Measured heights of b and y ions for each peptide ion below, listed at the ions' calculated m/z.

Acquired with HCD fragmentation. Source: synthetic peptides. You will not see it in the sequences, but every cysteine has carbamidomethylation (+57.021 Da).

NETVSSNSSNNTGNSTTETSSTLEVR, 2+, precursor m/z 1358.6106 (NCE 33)
(1122.564, 1.00) (y10)
(892.473, 0.87) (y8)
(345.140, 0.72) (b3)
(791.426, 0.70) (y7)
(1310.643, 0.69) (y12)
(274.187, 0.66) (y2)
(244.093, 0.65) (b2)
(1481.708, 0.65) (y14)
(1582.755, 0.53) (y15)
(175.119, 0.53) (y1)
(1021.516, 0.44) (y9)
(1810.841, 0.37) (y17)
(819.348, 0.28) (b8)

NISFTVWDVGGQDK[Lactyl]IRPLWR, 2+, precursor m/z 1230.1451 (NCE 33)
(748.920, 1.00) (y12^2)
(571.335, 0.29) (y4)
(175.119, 0.25) (y1)
(1040.636, 0.23) (y7)
(228.134, 0.18) (b2)
(699.386, 0.06) (y11^2)
(315.166, 0.06) (b3)
(1496.833, 0.06) (y12)
(1116.582, 0.05) (y18^2)
(563.282, 0.04) (b5)
(899.473, 0.04) (y14^2)
(1397.765, 0.04) (y11)
(1888.955, 0.04) (b16)
(806.434, 0.04) (y13^2)
(662.351, 0.04) (b6)
(361.198, 0.04) (y2)
(1340.743, 0.03) (y10)
(949.008, 0.03) (y15^2)
(963.457, 0.03) (b8)
(1797.939, 0.03) (y14)
(727.436, 0.02) (y5)
(1611.860, 0.02) (y13)
(1073.066, 0.02) (y17^2)
(999.531, 0.02) (y16^2)
(1173.124, 0.02) (y19^2)
(462.235, 0.02) (b4)
(848.430, 0.02) (b7)
(840.520, 0.02) (y6)
(1155.663, 0.02) (y8)
(1062.526, 0.01) (b9)
(670.875, 0.01) (y10^2)
(1897.008, 0.01) (y15)
(1419.654, 0.01) (b13)
(1998.056, 0.01) (y16)

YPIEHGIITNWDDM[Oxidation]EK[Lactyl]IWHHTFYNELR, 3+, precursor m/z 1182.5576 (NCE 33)
(1079.527, 1.00) (y8)
(942.468, 0.66) (y7)
(1216.586, 0.54) (y9)
(1402.665, 0.48) (y10)
(288.203, 0.40) (y2)
(841.420, 0.26) (y6)
(175.119, 0.26) (y1)
(923.499, 0.17) (b8)
(608.797, 0.16) (y9^2)
(261.123, 0.15) (b2)
(1515.749, 0.14) (y11)
(503.250, 0.12) (b4)
(701.836, 0.12) (y10^2)
(1554.722, 0.11) (b13)
(694.352, 0.11) (y5)
(1312.087, 0.10) (y19^2)
(996.475, 0.09) (y14^2)
(540.267, 0.09) (y8^2)
(858.436, 0.09) (y12^2)
(1439.695, 0.08) (b12)
(777.865, 0.07) (b13^2)
(851.383, 0.05) (b14^2)
(1138.589, 0.05) (b10)

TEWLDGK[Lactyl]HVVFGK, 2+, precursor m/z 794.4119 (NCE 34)
(1058.563, 1.00) (y9)
(351.203, 0.86) (y3)
(231.098, 0.78) (b2)
(204.134, 0.70) (y2)
(1171.647, 0.62) (y10)
(417.177, 0.62) (b3)
(943.536, 0.51) (y8)
(450.271, 0.47) (y4)
(686.398, 0.42) (y6)
(147.113, 0.32) (y1)
(1039.484, 0.29) (b8)
(1357.726, 0.29) (y11)
(1138.553, 0.28) (b9)
(549.340, 0.25) (y5)
(679.367, 0.22) (y11^2)
(1237.621, 0.20) (b10)
(586.327, 0.11) (y10^2)
(529.785, 0.09) (y9^2)
(530.261, 0.07) (b4)
(886.515, 0.07) (y7)
(472.272, 0.07) (y8^2)
(902.425, 0.06) (b7)
(1384.690, 0.06) (b11)
(645.288, 0.04) (b5)

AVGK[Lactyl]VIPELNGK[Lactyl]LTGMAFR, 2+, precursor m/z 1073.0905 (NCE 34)
(1505.778, 1.00) (y13)
(428.250, 0.39) (b4)
(527.319, 0.18) (b5)
(1618.862, 0.16) (y14)
(1052.556, 0.15) (y9)
(175.119, 0.13) (y1)
(171.113, 0.10) (b2)
(1279.683, 0.09) (y11)
(1166.599, 0.08) (y10)
(1717.931, 0.08) (y15)
(795.418, 0.05) (y7)
(682.334, 0.05) (y6)
(581.286, 0.04) (y5)
(1408.725, 0.03) (y12)
(393.224, 0.03) (y3)
(228.134, 0.03) (b3)
(753.393, 0.02) (y13^2)
(1037.572, 0.02) (y18^2)
(640.403, 0.02) (b6)
(322.187, 0.02) (y2)
(809.935, 0.01) (y14^2)

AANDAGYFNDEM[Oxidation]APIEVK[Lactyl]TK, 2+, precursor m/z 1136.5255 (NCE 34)
(886.524, 1.00) (y7)
(448.277, 0.79) (y3)
(547.345, 0.39) (y4)
(676.388, 0.36) (y5)
(372.151, 0.32) (b4)
(957.562, 0.31) (y8)
(248.160, 0.26) (y2)
(1233.640, 0.12) (y10)
(1104.597, 0.12) (y9)
(147.113, 0.11) (y1)
(143.081, 0.10) (b2)
(1462.709, 0.10) (y12)
(500.210, 0.10) (b6)
(1348.667, 0.09) (y11)
(1609.778, 0.07) (y13)
(257.124, 0.06) (b3)

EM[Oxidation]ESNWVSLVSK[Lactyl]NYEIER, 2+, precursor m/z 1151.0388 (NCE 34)
(1409.727, 1.00) (y11)
(1110.543, 0.81) (y8)
(175.119, 0.64) (y1)
(1209.611, 0.39) (y9)
(1322.695, 0.35) (y10)
(1508.796, 0.32) (y12)
(277.085, 0.32) (b2)
(417.246, 0.23) (y3)
(1023.511, 0.21) (y7)
(1694.875, 0.18) (y13)
(823.394, 0.18) (y6)
(304.162, 0.17) (y2)
(709.352, 0.15) (y5)
(546.288, 0.13) (y4)